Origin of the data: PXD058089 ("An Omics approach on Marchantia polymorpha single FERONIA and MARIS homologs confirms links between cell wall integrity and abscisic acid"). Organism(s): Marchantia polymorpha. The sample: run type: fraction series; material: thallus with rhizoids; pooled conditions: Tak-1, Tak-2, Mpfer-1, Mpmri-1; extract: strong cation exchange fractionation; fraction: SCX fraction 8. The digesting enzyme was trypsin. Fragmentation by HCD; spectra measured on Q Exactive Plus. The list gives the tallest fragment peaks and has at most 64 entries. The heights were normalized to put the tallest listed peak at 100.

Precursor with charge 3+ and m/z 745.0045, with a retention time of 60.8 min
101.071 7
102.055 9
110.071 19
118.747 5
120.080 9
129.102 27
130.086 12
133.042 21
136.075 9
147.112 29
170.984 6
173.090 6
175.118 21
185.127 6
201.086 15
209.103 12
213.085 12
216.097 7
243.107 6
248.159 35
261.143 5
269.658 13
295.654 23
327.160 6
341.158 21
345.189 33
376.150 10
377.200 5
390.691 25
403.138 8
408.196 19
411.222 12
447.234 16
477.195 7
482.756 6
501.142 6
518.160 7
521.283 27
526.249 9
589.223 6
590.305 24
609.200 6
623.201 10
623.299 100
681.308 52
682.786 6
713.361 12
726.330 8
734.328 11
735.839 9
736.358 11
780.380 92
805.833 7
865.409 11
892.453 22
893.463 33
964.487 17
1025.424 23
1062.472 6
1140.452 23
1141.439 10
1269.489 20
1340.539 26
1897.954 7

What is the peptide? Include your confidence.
{"HAAQLC(cam)VLAEDC(cam)NQPDYTK": "99%"}

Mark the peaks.
ion	m/z
y(1)+	147.112
y(2)+	248.159
y(3)+	411.222
y(4)+	526.249
y(5)+	623.299
y(7)+	865.409
y(8)+	1025.424
y(9)+	1140.452
y(10)+	1269.489
y(11)+	1340.539
b(2)+	209.103
b(4)+	408.196
b(5)+	521.283
b(5)++	261.143
b(6)+	681.308
b(6)++	341.158
b(7)+	780.380
b(7)++	390.691
b(8)+	893.463
b(8)++	447.234
b(9)+	964.487
b(9)++	482.756
y(1)-H2O+	129.102
y(1)-NH3+	130.086
y(6)-NH3+	734.328
AE-CO internal	173.090
LA internal	185.127
AE internal	201.086
PD internal	213.085
NQ internal	243.107
PDY internal	376.150
C(cam)NQ internal	403.138
PDYT internal	477.195
DC(cam)NQ internal	518.160
Imm-Q	101.071
Imm-E	102.055
Imm-H	110.071
Imm-C(cam)	133.042
Imm-Y	136.075